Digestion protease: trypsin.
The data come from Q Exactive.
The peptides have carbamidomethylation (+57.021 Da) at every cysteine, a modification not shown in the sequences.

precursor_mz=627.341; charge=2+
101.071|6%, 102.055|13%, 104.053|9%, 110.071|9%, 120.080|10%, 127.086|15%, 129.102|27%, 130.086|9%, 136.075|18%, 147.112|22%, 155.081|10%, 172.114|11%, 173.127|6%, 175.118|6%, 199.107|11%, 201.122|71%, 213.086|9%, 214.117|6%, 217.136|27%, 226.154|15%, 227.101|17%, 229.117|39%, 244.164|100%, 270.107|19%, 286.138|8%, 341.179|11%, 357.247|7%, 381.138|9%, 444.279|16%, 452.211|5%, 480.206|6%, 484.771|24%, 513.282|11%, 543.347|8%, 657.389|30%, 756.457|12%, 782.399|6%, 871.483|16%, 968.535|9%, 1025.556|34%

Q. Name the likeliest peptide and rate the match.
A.
1. VEGPDVNVSLPK (confidence 99%)

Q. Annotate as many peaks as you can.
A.
E immonium: 102.055
internal GP-CO: 127.086
y1-H2O: 129.102
y1-NH3: 130.086
y1: 147.112
internal GP: 155.081
a2: 201.122
internal PD: 213.086
internal VN: 214.117
y2-H2O: 226.154
b2: 229.117
y2: 244.164
internal GPD: 270.107
b3: 286.138
y3: 357.247
y4: 444.279
b5-H2O: 480.206
y9++: 484.771
y10++: 513.282
y5: 543.347
y6: 657.389
y7: 756.457
y8: 871.483
y9: 968.535
y10: 1025.556

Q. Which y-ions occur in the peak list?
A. y1, y2, y3, y4, y5, y6, y7, y8, y9 and y10.

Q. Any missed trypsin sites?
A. Count: 0.

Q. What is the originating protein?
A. AHNAK nucleoprotein (AHNAK, A0A671VWS5), residues 2472 to 2483.